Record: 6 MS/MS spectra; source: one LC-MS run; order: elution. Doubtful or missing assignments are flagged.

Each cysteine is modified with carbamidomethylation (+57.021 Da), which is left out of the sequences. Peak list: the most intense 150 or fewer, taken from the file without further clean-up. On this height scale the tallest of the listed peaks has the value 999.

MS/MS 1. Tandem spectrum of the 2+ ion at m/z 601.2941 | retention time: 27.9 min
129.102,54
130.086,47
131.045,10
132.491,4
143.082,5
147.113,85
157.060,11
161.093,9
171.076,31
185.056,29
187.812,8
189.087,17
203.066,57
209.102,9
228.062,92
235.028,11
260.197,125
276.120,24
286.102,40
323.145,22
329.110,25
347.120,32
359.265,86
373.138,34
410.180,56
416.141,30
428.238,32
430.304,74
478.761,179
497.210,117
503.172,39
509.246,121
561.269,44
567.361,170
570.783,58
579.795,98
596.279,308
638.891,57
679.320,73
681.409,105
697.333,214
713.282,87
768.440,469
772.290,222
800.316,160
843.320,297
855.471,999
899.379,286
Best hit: [Carbamyl]-SDTSSNHAVLK
Reliability: 90%
Other possibilities: none
Matched intensity: 65%
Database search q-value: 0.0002
Explained peaks: 855.471 y8; 768.440 y7; 843.320 b8; 772.290 b7; 478.761 y9++; 567.361 y5; 260.197 y2; 681.409 y6; 228.062 b2-H2O; 359.265 y3; 147.113 y1; 430.304 y4; 410.180 SNHA internal; 129.102 y1-H2O; 130.086 y1-NH3; 503.172 b5-H2O; 428.238 y8++; 347.120 b3; 171.076 TS-H2O internal; 416.141 b4-H2O; 329.110 b3-H2O; 276.120 TSS internal; 323.145 NHA internal; 189.087 TS internal; 131.045 b1; 209.102 HA internal; 161.093 TS-CO internal

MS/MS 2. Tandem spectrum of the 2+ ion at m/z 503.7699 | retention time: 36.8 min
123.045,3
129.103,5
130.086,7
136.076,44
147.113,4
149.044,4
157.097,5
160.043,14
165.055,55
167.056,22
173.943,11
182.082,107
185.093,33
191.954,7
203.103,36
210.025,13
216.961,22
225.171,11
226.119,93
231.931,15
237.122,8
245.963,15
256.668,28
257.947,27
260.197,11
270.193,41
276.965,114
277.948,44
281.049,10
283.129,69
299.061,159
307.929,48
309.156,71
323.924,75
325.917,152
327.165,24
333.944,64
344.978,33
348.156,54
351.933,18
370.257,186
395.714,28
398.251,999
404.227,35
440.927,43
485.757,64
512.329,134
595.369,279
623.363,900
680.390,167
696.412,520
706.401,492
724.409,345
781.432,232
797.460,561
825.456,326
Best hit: RLQPQTTY
Reliability: 98%
Other possibilities: none
Matched intensity: 75%
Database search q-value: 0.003
Peptide ends: one end was not made by the enzyme
Explained peaks: 398.251 b3; 623.363 b5; 797.460 a7; 696.412 a6; 706.401 b6-H2O; 724.409 b6; 825.456 b7; 595.369 a5; 370.257 a3; 182.082 y1; 226.119 QP internal; 309.156 PQT-H2O internal; 283.129 y2; 136.076 imm. Y; 270.193 b2; 203.103 TT internal; 404.227 b7-H2O++; 185.093 TT-H2O internal; 327.165 PQT internal

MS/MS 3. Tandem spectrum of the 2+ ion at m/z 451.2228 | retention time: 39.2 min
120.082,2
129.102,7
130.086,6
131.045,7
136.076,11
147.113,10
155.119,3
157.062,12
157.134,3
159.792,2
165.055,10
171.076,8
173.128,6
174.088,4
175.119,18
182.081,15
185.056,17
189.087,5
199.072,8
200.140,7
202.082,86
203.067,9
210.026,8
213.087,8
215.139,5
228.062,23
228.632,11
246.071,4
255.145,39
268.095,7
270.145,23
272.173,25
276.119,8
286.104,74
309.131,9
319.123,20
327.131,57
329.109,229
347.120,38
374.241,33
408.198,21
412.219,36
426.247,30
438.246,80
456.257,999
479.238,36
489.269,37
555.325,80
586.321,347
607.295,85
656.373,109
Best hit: [Carbamyl]-SDTVPSPR
Reliability: 90%
Other possibilities: none
Matched intensity: 61%
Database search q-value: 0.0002
Explained peaks: 456.257 y4; 329.109 b3-H2O; 656.373 y6; 555.325 y5; 438.246 y4-H2O; 255.145 y2-NH3; 347.120 b3; 272.173 y2; 228.062 b2-H2O; 319.123 a3; 175.119 y1; 228.632 y4++; 131.045 b1; 246.071 b2

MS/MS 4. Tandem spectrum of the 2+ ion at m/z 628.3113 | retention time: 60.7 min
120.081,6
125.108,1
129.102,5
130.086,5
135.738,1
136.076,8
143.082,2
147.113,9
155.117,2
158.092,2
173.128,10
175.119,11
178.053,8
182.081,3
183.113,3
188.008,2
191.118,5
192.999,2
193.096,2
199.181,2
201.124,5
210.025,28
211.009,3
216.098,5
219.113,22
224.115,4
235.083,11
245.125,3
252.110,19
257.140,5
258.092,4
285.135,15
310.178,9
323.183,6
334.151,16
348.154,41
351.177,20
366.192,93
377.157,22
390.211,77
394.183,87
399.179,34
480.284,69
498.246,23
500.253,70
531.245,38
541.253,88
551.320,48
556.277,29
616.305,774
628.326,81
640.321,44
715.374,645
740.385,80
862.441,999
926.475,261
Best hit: [Carbamyl]-VNHFVPEAGSR
Reliability: 80%
Other possibilities: none
Explained peaks: 862.441 y8; 616.305 y6; 715.374 y7; 366.192 a3; 541.253 b4; 394.183 b3; 390.211 y4; 500.253 y9++; 640.321 b5; 399.179 NHF internal; 498.246 NHFV internal; 377.157 b3-NH3; 252.110 NH internal; 285.135 HF internal; 175.119 y1; 120.081 imm. F; 257.140 HF-CO internal; 216.098 AGS internal; 224.115 NH-CO internal; 245.125 y2-NH3; 158.092 y1-NH3; 143.082 b1

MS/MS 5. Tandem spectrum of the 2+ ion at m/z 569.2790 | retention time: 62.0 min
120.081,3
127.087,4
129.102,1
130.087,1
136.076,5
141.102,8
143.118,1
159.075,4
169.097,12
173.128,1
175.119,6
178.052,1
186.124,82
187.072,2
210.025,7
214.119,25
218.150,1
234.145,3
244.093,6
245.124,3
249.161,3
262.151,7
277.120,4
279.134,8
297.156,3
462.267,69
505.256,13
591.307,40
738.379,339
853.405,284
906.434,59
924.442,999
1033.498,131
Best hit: NVADFESLSR
Reliability: 99%
Other possibilities: none
Matched intensity: 90%
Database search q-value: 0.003
Peptide ends: one end was not made by the enzyme
Explained peaks: 924.442 y8; 738.379 y6; 853.405 y7; 186.124 a2; 462.267 y4; 906.434 y8-H2O; 591.307 y5; 214.119 b2; 262.151 y2; 175.119 y1; 159.075 AD-CO internal; 277.120 FE internal; 120.081 imm. F; 245.124 y2-NH3; 187.072 AD internal

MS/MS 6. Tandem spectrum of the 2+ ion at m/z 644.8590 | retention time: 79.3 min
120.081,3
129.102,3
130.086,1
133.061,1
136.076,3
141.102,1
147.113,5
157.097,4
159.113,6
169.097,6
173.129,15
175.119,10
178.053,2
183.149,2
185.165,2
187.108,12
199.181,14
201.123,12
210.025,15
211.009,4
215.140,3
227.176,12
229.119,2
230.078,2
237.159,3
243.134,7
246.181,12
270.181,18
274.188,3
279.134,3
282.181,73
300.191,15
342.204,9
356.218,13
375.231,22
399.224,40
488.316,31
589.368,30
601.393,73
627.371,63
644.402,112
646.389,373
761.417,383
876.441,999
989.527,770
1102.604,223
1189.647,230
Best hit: VSLLDN[Deamidated]GTLTVR
Reliability: 95%
Other possibilities: none
Matched intensity: 79%
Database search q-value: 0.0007
Explained peaks: 876.441 y8; 989.527 y9; 761.417 y7; 1189.647 y11; 1102.604 y10; 282.181 b3-H2O; 488.316 y4; 589.368 y5; 375.231 y3; 300.191 b3; 173.129 SL-CO internal; 199.181 LL-CO internal; 187.108 b2; 201.123 SL internal; 227.176 LL internal; 175.119 y1; 342.204 LLD internal; 169.097 b2-H2O; 159.113 a2; 215.140 TL internal; 274.188 y2; 229.119 LD internal

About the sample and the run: Source organism: Homo sapiens. Recorded for this sample: clinical group: ovarian cancer metastasis; extract: ECM enrichment, urea solubilization, trypsin digest. Digestion: trypsin. The data come from Q Exactive.